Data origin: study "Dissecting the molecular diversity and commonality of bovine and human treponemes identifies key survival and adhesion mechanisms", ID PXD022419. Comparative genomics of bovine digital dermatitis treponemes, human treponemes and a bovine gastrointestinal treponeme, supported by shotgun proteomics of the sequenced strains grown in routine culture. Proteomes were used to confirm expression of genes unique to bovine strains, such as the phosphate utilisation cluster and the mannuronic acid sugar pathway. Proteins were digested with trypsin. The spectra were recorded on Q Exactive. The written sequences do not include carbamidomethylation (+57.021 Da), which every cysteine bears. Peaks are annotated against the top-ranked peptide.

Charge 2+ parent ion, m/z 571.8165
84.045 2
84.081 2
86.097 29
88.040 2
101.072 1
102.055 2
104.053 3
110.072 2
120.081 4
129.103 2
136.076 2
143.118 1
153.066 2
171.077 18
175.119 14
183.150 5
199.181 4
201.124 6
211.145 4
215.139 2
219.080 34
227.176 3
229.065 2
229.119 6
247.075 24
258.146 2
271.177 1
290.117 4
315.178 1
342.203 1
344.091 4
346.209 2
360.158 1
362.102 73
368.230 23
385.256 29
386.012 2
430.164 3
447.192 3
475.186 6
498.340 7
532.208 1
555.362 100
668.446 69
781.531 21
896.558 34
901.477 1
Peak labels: 175.119 = y1; 385.256 = y3; 498.340 = y4; 555.362 = y5; 668.446 = y6; 781.531 = y7; 896.558 = y8; 247.075 = b2; 362.102 = b3; 475.186 = b4; 271.177 = y2-NH3; 368.230 = y3-NH3; 229.065 = b2-H2O; 344.091 = b3-H2O; 88.040 = a1; 219.080 = a2; 447.192 = a4; 183.150 = internal-IP-CO; 199.181 = internal-LI-CO; 201.124 = internal-DL-CO; 211.145 = internal-IP; 227.176 = internal-LI; 229.119 = internal-DL; 342.203 = internal-DLI; 360.158 = internal-MDL; 86.097 = imm(L/I); 104.053 = imm(M)
Leading candidate: DMDLIGIPIR [0.50]; DMDLIGLPIR [0.50]